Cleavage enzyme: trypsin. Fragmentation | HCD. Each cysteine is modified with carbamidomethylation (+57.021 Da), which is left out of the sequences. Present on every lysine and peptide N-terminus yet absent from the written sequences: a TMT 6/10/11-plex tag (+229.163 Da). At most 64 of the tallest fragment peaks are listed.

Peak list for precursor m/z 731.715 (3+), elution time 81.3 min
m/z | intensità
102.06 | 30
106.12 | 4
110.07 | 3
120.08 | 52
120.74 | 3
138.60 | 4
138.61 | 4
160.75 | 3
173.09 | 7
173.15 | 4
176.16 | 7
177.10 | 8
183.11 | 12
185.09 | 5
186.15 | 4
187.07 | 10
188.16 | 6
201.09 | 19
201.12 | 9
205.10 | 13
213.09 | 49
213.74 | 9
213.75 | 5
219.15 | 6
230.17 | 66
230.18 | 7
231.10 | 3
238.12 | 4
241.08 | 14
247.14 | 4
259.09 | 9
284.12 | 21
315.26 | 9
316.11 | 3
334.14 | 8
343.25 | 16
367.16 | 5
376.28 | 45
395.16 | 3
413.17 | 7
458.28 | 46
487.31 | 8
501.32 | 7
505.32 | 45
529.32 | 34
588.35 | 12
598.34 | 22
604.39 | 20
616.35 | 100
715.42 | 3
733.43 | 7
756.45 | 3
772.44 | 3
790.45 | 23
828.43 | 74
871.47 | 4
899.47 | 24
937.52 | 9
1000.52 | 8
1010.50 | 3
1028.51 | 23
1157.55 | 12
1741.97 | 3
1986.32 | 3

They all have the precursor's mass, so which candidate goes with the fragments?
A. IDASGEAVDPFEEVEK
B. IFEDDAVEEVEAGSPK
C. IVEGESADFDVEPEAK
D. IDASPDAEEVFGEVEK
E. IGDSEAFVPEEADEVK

Result: D, IDASPDAEEVFGEVEK.

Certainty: 0.99
Fragment matches: b4 = 616.35; b6 = 828.43; intact tag = 230.17; immonium F = 120.08; PD internal = 213.09; b2 = 458.28; y2 = 505.32; y1 = 376.28; b3 = 529.32; immonium E = 102.06; b7 = 899.47; b8 = 1028.51; y5 = 790.45; b4-H2O = 598.34; PDA internal = 284.12; y3 = 604.39; AE internal = 201.09; b1 = 343.25; EE-H2O internal = 241.08; FG internal = 205.10; a4 = 588.35; b9 = 1157.55; DA internal = 187.07; EE internal = 259.09; a1 = 315.26; y6 = 937.52; FG-CO internal = 177.10; y2-H2O = 487.31; FGE internal = 334.14; a8 = 1000.52; a3 = 501.32; y4 = 733.43; AE-CO internal = 173.09; PDAE internal = 413.17; VF-CO internal = 219.15; SP internal = 185.09; VF internal = 247.14; a7 = 871.47; EE-CO internal = 231.10; y4-H2O = 715.42; DAE internal = 316.11; y5-H2O = 772.44; b8-H2O = 1010.50